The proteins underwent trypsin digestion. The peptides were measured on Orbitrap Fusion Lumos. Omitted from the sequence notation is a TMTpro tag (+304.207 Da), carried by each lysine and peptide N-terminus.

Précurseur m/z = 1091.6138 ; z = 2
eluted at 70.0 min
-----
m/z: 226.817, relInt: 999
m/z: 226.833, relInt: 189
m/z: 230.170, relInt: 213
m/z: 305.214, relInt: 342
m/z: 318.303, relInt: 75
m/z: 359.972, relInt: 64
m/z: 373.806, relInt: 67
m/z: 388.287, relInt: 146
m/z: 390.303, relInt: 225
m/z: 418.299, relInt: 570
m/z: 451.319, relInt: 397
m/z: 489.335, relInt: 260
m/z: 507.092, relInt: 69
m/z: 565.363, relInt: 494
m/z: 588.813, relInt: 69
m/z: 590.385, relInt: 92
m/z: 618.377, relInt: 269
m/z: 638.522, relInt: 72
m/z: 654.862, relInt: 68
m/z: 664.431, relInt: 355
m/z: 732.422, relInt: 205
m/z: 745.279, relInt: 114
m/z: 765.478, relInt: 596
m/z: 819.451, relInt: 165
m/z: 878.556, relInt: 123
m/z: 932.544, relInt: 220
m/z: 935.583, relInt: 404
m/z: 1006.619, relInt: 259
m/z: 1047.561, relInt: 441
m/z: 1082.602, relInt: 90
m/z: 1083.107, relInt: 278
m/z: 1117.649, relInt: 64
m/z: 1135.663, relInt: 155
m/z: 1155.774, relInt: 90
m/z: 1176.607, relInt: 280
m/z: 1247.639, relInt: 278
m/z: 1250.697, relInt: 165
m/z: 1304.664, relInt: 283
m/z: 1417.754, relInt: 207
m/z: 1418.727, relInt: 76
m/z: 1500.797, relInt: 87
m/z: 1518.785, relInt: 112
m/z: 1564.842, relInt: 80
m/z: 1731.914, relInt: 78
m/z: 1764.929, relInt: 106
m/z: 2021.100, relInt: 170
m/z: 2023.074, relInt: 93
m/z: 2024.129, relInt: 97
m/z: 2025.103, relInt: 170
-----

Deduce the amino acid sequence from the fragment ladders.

The neutral mass calculated from the precursor m/z 1091.6138 and charge 2+ is 2181.213 Da.

y ions: C-terminus first, starting mass water plus a proton (19.018):
y1 451.319: +432.301 = K(+304.21)
y2 565.363: +114.044 = N
y3 664.431: +99.068 = V
y4 765.478: +101.047 = T
y5 878.556: +113.078 = L/I
y6 935.583: +57.027 = G
y7 1006.619: +71.036 = A
y8 1135.663: +129.044 = E
y9 1250.697: +115.034 = D
y? 1564.842: +314.145 = a gap that may be Q + W (this step gives no order)
y? 1764.929: +200.087 = a gap that may be A + E (this step gives no order)
From the final y ion to the whole peptide (MH+): 417.29 = L/I with the terminal +304.21

b-ion ladder, read starting at the N-terminus, from a single proton (1.007):
b1 418.299: +417.292 = L/I with the terminal +304.21
b2 489.335: +71.036 = A
b3 618.377: +129.042 = E
b4 732.422: +114.045 = N
b5 819.451: +87.029 = S
b6 932.544: +113.093 = L/I
b7 1047.561: +115.017 = D
b8 1176.607: +129.046 = E
b9 1247.639: +71.032 = A
b10 1304.664: +57.025 = G
b11 1417.754: +113.090 = L/I
b12 1518.785: +101.031 = T
b14 1731.914: +213.129 = a gap that may be G + R, or N + V (this step gives no order)
From: last b ion; to: whole peptide (MH+ - H2O); difference: 432.30 = K(+304.21)

Sequence matched: LAENSLDEAGITVNK (theoretical mass 2181.214 Da). The ladders do not distinguish L from I.

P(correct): 99%
Assignments: 305.214 intact tag, 390.303 a1, 418.299 b1, 451.319 y1, 489.335 b2, 565.363 y2, 590.385 a3, 618.377 b3, 664.431 y3, 732.422 b4, 765.478 y4, 819.451 b5, 878.556 y5, 932.544 b6, 935.583 y6, 1006.619 y7, 1047.561 b7, 1082.602 p-H2O++, 1083.107 p-NH3++, 1117.649 y8-H2O, 1135.663 y8, 1176.607 b8, 1247.639 b9, 1250.697 y9, 1304.664 b10, 1417.754 b11, 1500.797 b12-H2O, 1518.785 b12, 1564.842 y12, 1731.914 b14, 1764.929 y14